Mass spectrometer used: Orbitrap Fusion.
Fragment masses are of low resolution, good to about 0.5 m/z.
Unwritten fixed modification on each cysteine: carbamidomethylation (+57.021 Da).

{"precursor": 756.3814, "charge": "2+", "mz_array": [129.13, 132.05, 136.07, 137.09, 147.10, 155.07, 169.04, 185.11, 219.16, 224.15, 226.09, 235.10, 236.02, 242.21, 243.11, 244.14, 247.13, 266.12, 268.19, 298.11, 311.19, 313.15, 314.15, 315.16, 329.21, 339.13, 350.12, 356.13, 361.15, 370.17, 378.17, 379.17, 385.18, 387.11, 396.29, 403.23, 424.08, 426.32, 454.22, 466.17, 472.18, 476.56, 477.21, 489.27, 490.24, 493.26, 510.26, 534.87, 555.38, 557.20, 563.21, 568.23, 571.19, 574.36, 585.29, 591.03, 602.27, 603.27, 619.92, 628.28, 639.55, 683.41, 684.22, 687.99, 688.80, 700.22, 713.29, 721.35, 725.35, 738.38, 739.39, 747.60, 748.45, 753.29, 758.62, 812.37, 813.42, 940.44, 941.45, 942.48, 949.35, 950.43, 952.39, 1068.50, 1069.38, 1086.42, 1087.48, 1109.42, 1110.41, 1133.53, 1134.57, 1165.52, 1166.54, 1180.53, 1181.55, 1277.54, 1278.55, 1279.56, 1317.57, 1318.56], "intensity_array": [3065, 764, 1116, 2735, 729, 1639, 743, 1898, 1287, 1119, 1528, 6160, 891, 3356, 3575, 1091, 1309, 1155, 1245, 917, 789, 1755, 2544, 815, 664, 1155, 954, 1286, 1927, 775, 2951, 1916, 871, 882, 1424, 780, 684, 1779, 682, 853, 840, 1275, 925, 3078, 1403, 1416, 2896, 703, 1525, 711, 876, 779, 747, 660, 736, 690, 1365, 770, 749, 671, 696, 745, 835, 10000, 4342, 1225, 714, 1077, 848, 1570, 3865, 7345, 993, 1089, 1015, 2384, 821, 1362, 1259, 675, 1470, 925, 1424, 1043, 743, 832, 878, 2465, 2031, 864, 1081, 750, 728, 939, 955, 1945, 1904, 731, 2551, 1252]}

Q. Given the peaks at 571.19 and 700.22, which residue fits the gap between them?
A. Difference 129.03, in line with glutamate (E) (residue mass 129.04).

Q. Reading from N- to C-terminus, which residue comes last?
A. It is lysine (K).

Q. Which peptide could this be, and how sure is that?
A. HPPAPAEPSSDLASK[Label:13C(6)15N(2)]
ID confidence: confident

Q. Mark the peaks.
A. [(137.09, "y(1)-H2O"), (155.07, "y(1)"), (224.15, "y(2)-H2O"), (235.10, "b(2)"), (242.21, "y(2)"), (313.15, "y(3)"), (314.15, "b(3)-H2O"), (385.18, "b(4)-H2O"), (403.23, "b(4)"), (426.32, "y(4)"), (472.18, "a(5)"), (555.38, "y(11)++"), (571.19, "b(6)"), (628.28, "y(6)"), (639.55, "y(13)++"), (687.99, "y(14)++"), (700.22, "b(7)"), (747.60, "prec-H2O++"), (812.37, "y(8)"), (813.42, "y(8) M+1"), (941.45, "y(9)"), (942.48, "y(9) M+1"), (1068.50, "b(11)-H2O"), (1069.38, "b(11)-H2O M+1"), (1086.42, "b(11)"), (1109.42, "y(11)"), (1110.41, "y(11) M+1"), (1180.53, "y(12)"), (1181.55, "b(12)-H2O"), (1277.54, "y(13)"), (1278.55, "y(13) M+1")]

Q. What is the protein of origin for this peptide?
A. Ribosome-binding protein 1 (RRBP1, Q9P2E9), residues 1099 to 1113.

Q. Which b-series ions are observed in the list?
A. b2, b4, b6, b7 and b11.

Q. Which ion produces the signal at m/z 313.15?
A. Identity of m/z 313.15: y(3) - the last 3 residues (ASK), charge 1+.

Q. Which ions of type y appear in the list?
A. y1, y2, y3, y4, y6, y8, y9, y11, y12, y13 and y14.